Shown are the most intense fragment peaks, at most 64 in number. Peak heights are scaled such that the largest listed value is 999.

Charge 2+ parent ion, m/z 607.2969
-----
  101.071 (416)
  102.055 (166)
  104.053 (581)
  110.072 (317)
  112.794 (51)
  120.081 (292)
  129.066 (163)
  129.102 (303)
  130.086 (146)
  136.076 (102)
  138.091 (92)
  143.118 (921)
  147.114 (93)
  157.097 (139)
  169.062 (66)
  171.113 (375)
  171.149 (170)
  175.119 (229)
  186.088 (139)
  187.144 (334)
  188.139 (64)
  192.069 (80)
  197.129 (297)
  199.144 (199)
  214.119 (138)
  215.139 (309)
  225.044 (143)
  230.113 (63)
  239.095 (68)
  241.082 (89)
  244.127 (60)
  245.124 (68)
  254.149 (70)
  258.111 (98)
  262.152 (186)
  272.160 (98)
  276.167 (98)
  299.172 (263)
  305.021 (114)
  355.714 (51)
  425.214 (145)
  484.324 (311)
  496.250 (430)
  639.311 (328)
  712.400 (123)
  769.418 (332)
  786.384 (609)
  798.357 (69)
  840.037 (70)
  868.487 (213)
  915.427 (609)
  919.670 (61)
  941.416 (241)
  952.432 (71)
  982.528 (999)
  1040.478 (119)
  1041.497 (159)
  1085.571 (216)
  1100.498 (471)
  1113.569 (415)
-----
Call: LGQEFE[Methyl]AYSR
Probability: 0.90
Could also be: none
Formula: C54H80N14O18
Error: +1.4 ppm
Intensity explained: 42%
From protein: Aspartate ammonia-lyase (ansB, P26899)
Organism: Bacillus subtilis
Order not fixed by the main ion series: none
Peak assignments: 101.071 = imm. Q, 102.055 = imm. E, 120.081 = imm. F, 136.076 = imm. Y, 143.118 = a2, 171.113 = b2, 175.119 = y1, 245.124 = y2-NH3, 262.152 = y2, 299.172 = b3, 425.214 = y3, 496.250 = y4, 639.311 = y5, 786.384 = y6, 915.427 = y7, 952.432 = b8, 1100.498 = y9

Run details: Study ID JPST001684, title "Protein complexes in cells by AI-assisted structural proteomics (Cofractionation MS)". The sample was sourced from Bacillus subtilis subsp. subtilis str. 168. The sample: strain: 168. The sample was digested using trypsin. Instrument = Q Exactive.